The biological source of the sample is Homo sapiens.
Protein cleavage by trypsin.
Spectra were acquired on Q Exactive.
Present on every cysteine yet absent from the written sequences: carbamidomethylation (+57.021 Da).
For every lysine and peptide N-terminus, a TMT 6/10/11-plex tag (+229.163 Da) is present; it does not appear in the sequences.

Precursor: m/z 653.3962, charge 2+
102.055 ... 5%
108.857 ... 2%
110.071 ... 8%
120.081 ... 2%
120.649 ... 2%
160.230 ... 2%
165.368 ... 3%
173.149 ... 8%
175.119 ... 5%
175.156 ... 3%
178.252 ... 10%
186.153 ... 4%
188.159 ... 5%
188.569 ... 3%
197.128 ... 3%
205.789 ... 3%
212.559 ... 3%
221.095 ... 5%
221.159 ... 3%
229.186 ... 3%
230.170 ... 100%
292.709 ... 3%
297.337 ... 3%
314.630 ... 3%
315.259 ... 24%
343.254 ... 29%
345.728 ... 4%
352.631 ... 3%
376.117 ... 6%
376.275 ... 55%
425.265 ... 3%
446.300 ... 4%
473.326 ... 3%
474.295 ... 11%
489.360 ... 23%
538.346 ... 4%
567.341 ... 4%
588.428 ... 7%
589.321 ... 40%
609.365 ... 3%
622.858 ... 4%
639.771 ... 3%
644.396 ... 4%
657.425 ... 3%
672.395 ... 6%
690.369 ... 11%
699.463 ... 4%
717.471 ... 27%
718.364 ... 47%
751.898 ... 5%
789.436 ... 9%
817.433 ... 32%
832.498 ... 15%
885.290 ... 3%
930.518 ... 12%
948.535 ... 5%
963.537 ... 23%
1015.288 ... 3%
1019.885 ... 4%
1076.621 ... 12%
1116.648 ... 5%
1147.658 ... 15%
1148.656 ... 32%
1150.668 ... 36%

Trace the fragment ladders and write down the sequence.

The uncharged mass of the precursor at m/z 653.3962 (2+) is 1304.778 Da.

y series from the C-terminal end, starting value H2O + H+ (19.018):
y1 376.275: +357.257 = K(+229.16)
y2 489.360: +113.085 = L/I
y3 588.428: +99.068 = V
y4 717.471: +129.043 = E
y5 832.498: +115.027 = D
y6 963.537: +131.039 = M
The gap from the last y ion to the whole peptide (MH+) is 342.25, which corresponds to L/I with the terminal +229.16

b ladder as read from the N-terminus, with a proton (1.007) as the base:
b1 343.254: +342.247 = L/I with the terminal +229.16
b2 474.295: +131.041 = M
b3 589.321: +115.026 = D
b4 718.364: +129.043 = E
b5 817.433: +99.069 = V
b6 930.518: +113.085 = L/I
Remaining mass between the last b ion and MH+ - H2O: 357.26 = K(+229.16)

We match the spectrum to LMDEVIK, calculated mass 1304.778 Da. Note that the steps do not separate L from I.

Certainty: 99%
Fragment matches:
- intact tag, 230.17
- y1, 376.28
- b4, 718.36
- b3, 589.32
- b5, 817.43
- b1, 343.25
- y4, 717.47
- a1, 315.26
- y2, 489.36
- y6, 963.54
- y5, 832.50
- b6, 930.52
- b2, 474.30
- a4, 690.37
- a5, 789.44
- y3, 588.43
- internal-MDE, 376.12
- imm E, 102.06
- a2, 446.30
- precursor-18^2, 644.40
- y4-18, 699.46